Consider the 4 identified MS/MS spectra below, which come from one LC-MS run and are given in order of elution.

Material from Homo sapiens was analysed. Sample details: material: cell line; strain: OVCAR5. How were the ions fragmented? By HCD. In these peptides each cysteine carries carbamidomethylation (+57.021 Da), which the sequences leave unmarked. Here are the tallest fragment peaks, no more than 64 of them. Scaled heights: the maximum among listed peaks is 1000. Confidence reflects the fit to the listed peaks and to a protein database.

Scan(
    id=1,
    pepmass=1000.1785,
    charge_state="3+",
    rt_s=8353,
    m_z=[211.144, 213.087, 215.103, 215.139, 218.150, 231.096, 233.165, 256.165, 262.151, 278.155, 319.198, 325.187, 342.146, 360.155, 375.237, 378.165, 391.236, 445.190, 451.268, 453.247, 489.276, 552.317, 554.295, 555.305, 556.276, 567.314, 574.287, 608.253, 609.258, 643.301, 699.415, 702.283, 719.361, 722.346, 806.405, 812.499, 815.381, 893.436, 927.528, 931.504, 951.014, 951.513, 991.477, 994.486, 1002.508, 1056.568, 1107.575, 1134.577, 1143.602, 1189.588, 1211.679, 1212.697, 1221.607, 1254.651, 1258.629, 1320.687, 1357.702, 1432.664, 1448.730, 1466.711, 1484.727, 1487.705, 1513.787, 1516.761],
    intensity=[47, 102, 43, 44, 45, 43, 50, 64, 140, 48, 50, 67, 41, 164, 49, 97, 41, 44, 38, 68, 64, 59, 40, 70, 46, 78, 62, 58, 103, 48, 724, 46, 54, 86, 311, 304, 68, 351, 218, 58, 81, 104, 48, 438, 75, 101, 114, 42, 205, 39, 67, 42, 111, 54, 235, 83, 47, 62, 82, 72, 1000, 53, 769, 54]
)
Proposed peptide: DELIPEYLNFIHGVVDSEDLPLNISR picked at isotope +1
Assignment confidence: fairly confident, 85%
Other contenders: none of these (doubtful, 15%)
Protein: Putative heat shock protein HSP 90-beta-3 (HSP90AB3P, Q58FF7); Measured neutral mass: 2997.514 Da (M+1 peak); Residues the ladder does not order: D1-L3, I4-H12, G13-V14, P21-L22, S25-R26
What each peak is:
* 1513.79 = y(14)
* 699.42 = y(6)
* 812.50 = y(7)
* 1258.63 = y(11)
* 927.53 = y(8)
* 1143.60 = y(10)
* 262.15 = y(2)
* 1056.57 = y(9)
* 1320.69 = y(23)^2
* 325.19 = int(PLN)
* 256.17 = int(GVV)
* 489.28 = y(4)
* 375.24 = y(3)
* 1357.70 = y(12)
* 211.14 = int(IP)
* 445.19 = int(SEDL)
* 215.10 = int(VD)
* 1189.59 = b(21)-H2O^2

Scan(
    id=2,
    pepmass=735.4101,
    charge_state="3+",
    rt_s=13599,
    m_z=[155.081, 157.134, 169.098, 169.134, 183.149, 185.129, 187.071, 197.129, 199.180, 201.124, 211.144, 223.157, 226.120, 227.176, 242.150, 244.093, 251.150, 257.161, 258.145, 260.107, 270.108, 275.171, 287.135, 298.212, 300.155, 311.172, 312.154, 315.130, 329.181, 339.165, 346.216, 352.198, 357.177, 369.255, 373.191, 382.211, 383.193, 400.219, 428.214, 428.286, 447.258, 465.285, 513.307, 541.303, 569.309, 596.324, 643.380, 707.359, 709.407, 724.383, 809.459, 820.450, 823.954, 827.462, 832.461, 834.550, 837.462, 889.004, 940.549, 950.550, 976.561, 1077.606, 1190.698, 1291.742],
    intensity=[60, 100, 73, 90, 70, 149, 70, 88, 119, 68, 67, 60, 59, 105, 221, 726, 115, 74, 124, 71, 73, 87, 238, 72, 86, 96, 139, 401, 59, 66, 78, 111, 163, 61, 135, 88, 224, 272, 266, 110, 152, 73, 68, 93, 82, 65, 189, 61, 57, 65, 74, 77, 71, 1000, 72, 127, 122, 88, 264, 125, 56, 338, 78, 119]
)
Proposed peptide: AGDALLQMITIHLPSPVTAQK
Assignment confidence: confident, 99%
Mass error: +2.3 ppm; Protein: Elongation factor 2 (EEF2, P13639); Measured neutral mass: 2203.208 Da; Residues the ladder does not order: A1-D3, Q7-I9, P14-S15, P16-V17, T18-A19, Q20-K21
What each peak is:
* 827.46 = y(8)
* 244.09 = b(3)
* 315.13 = b(4)
* 1077.61 = y(10)
* 400.22 = a(5)
* 428.21 = b(5)
* 940.55 = y(9)
* 287.14 = a(4)
* 242.15 = int(LQ)
* 643.38 = y(6)
* 357.18 = int(GDAL)
* 447.26 = y(4)
* 185.13 = int(AL)
* 373.19 = int(LQM)
* 258.15 = y(2)-NH3
* 199.18 = int(LL-CO)
* 1291.74 = y(12)
* 251.15 = int(IH)
* 352.20 = int(TIH)
* 227.18 = int(LL)
* 157.13 = int(AL-CO)
* 541.30 = b(6)
* 169.13 = int(PV-CO)
* 197.13 = int(PV)
* 889.00 = y(16)^2
* 275.17 = y(2)
* 300.16 = int(DAL)
* 1190.70 = y(11)
* 809.46 = y(8)-H2O
* 257.16 = y(2)-H2O
* 465.29 = int(ITIH)
* 832.46 = y(15)^2
* 298.21 = int(ALL)
* 260.11 = int(QM)
* 823.95 = y(15)-NH3^2
* 187.07 = int(DA)
* 183.15 = int(LP-CO)
* 201.12 = int(VT)
* 513.31 = a(6)
* 211.14 = int(LP)
* 223.16 = int(IH-CO)
* 329.18 = y(3)-NH3

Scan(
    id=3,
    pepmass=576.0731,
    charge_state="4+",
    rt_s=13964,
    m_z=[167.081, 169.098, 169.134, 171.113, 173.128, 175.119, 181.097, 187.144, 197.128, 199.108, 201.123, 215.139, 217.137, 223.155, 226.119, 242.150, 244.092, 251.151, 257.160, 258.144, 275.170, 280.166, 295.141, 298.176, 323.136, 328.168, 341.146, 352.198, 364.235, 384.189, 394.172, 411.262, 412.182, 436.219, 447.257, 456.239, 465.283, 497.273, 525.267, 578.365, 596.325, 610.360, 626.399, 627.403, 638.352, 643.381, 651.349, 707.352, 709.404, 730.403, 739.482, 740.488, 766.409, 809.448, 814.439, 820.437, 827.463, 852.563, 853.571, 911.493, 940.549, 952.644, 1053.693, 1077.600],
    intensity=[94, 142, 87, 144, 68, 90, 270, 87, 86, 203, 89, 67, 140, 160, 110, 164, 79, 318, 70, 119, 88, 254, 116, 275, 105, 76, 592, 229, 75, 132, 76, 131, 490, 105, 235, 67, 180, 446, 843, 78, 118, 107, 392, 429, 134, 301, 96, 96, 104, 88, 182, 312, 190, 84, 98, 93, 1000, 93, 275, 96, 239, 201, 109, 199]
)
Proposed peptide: PAGDALLQMITIHLPSPVTAQK
Assignment confidence: confident, 99%
Mass error: +3.1 ppm; Protein: Elongation factor 2 (EEF2, P13639); Measured neutral mass: 2300.263 Da; Residues the ladder does not order: P1-A2, M9-I12, P17-V18, T19-A20, Q21-K22
What each peak is:
* 827.46 = y(8)
* 525.27 = b(6)
* 341.15 = b(4)
* 412.18 = b(5)
* 497.27 = a(6)
* 251.15 = int(IH)
* 643.38 = y(6)
* 298.18 = int(LPS)
* 280.17 = int(LPS-H2O)
* 940.55 = y(9)
* 447.26 = y(4)
* 352.20 = int(TIH)
* 1077.60 = y(10)
* 766.41 = b(8)
* 465.28 = int(ITIH)
* 242.15 = int(LQ)
* 223.16 = int(IH-CO)
* 169.10 = b(2)
* 638.35 = b(7)
* 384.19 = a(5)
* 258.14 = y(2)-NH3
* 226.12 = b(3)
* 610.36 = a(7)
* 323.14 = b(4)-H2O
* 201.12 = int(VT)
* 730.40 = y(7)
* 275.17 = y(2)
* 169.13 = int(PV-CO)
* 187.14 = int(IT-CO)
* 197.13 = int(PV)
* 809.45 = y(8)-H2O
* 244.09 = int(AGD)
* 394.17 = b(5)-H2O
* 364.24 = int(IHL)
* 257.16 = y(2)-H2O
* 173.13 = int(VT-CO)
* 215.14 = int(IT)

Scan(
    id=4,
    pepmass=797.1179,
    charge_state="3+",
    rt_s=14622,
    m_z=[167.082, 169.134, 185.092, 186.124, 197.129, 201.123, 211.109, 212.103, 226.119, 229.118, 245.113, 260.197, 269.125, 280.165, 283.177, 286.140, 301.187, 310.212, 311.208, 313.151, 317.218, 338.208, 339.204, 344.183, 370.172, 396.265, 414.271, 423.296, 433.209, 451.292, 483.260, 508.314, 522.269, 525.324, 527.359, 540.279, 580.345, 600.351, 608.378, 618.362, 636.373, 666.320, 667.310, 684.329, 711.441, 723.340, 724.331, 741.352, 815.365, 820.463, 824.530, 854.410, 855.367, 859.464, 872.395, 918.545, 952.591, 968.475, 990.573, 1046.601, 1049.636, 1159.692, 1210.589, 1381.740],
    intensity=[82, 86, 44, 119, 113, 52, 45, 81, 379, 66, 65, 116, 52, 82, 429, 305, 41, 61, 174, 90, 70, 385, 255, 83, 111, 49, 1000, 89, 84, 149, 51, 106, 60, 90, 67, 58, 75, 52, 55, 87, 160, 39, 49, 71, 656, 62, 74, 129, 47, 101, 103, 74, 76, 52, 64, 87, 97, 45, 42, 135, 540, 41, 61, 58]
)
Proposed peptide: QILLGPNTGLSGGMPGALPSLPGKI picked at isotope +1
Assignment confidence: fairly confident, 90%
Protein: Mitochondrial import receptor subunit TOM22 homolog (TOMM22, Q9NS69); Measured neutral mass: 2388.332 Da (M+1 peak); Residues the ladder does not order: Q1-L10, S11-M14, G16-A17, P19-S20, K24-I25
What each peak is:
* 414.27 = y(4)
* 711.44 = y(7)
* 1049.64 = y(11)
* 283.18 = int(PGK)
* 338.21 = b(3)-NH3
* 226.12 = int(PGA)
* 339.20 = int(PGAL)
* 451.29 = b(4)-NH3
* 186.12 = int(GK)
* 260.20 = y(2)
* 370.17 = int(GPNT)
* 508.31 = b(5)-NH3
* 824.53 = y(8)
* 820.46 = b(8)-NH3
* 952.59 = y(10)
* 525.32 = y(11)^2
* 313.15 = int(PNT)
* 167.08 = int(PS-H2O)
* 212.10 = int(PN)
* 580.35 = int(PSLPGK)
* 317.22 = y(3)
* 527.36 = y(5)
* 1381.74 = y(15)
* 269.13 = int(GPN)
* 201.12 = int(LS)
* 483.26 = int(PNTGL)
* 185.09 = int(PS)
* 990.57 = b(10)-NH3